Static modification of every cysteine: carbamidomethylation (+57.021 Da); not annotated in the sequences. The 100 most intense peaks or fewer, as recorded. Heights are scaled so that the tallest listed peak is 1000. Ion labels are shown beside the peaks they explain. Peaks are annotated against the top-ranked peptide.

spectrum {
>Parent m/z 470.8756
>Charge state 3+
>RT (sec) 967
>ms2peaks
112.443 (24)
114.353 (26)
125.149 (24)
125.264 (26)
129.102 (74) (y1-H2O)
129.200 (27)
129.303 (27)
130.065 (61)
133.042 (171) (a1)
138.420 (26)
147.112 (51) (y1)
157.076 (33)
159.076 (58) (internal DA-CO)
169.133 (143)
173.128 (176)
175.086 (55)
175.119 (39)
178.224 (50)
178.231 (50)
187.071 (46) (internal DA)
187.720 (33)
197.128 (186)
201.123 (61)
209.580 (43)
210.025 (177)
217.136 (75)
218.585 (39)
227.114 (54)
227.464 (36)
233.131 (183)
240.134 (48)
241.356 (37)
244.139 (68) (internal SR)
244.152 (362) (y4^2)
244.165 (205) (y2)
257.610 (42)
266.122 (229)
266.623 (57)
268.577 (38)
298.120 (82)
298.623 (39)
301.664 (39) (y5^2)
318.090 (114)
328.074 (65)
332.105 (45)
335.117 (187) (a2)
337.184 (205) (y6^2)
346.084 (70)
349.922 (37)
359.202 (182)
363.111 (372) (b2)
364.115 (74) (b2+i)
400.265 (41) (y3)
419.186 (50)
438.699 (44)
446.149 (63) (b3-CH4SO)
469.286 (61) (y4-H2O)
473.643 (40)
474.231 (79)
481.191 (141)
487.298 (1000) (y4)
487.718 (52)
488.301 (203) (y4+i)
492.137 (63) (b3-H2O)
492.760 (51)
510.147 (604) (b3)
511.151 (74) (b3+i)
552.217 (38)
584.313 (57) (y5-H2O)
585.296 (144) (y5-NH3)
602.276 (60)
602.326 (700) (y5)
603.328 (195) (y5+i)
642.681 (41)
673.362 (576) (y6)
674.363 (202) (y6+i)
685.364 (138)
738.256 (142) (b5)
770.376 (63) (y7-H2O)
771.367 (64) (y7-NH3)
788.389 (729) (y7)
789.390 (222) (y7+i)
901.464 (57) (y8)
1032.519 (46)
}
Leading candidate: CW(ox)M(ox)IDADSRPK (prob. 90%)
Chemical formula: C58H91N17O20S2
Monoisotopic mass: 1409.6068 Da
Precursor error: -1.3 ppm
Residues whose order the peaks leave open: C1-W2

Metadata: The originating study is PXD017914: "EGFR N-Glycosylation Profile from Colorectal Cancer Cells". The sample material stems from Homo sapiens. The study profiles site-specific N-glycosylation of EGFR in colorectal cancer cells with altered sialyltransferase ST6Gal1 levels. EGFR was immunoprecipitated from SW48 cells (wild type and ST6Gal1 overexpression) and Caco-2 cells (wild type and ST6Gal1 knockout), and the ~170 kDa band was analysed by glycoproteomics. Recorded for this sample: material: EGFR immunoprecipitate from colorectal cancer cells (in-gel digest); extract: EGFR immunoprecipitation, ~170 kDa gel band. The peptides result from digestion with trypsin. Note that the data were acquired on Orbitrap Fusion with HCD fragmentation.